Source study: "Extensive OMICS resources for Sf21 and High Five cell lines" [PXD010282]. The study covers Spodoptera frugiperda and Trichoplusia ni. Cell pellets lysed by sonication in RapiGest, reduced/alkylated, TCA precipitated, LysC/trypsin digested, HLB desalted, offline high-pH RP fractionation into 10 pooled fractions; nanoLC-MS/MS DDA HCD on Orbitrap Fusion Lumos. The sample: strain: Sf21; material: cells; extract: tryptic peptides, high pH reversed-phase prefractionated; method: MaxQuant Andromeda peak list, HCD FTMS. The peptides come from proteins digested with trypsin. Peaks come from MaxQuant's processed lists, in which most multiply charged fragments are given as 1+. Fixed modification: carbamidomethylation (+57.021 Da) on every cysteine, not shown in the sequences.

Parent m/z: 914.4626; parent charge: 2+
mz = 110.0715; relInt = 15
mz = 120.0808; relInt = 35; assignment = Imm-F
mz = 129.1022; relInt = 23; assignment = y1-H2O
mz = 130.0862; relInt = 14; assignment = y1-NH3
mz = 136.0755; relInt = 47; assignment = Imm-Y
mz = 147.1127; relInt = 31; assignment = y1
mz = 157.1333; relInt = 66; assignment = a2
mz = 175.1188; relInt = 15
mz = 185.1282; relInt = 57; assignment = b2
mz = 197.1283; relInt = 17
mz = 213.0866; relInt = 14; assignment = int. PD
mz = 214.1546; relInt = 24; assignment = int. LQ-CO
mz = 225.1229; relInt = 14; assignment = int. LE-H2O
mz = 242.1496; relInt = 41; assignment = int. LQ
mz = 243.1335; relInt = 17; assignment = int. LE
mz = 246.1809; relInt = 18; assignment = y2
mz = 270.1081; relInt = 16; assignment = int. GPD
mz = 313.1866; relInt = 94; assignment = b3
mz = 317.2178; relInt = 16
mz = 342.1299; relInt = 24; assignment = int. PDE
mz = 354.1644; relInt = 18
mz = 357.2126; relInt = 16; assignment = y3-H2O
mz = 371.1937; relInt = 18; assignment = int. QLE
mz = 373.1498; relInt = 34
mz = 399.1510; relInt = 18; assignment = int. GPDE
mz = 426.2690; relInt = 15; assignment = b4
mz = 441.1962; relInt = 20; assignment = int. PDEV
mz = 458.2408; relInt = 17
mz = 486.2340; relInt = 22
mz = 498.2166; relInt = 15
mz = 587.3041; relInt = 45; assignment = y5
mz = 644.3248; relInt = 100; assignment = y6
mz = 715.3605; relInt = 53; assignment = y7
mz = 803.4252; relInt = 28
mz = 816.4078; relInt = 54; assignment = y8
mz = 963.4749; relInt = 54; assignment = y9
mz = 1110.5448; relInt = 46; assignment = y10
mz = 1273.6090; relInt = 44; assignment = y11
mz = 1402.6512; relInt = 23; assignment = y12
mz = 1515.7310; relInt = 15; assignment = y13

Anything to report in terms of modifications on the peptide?
No modification to report.

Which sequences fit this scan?
ALQLEYFFTAGPDEVK (confident, 99%)

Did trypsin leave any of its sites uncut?
Missed sites: 0.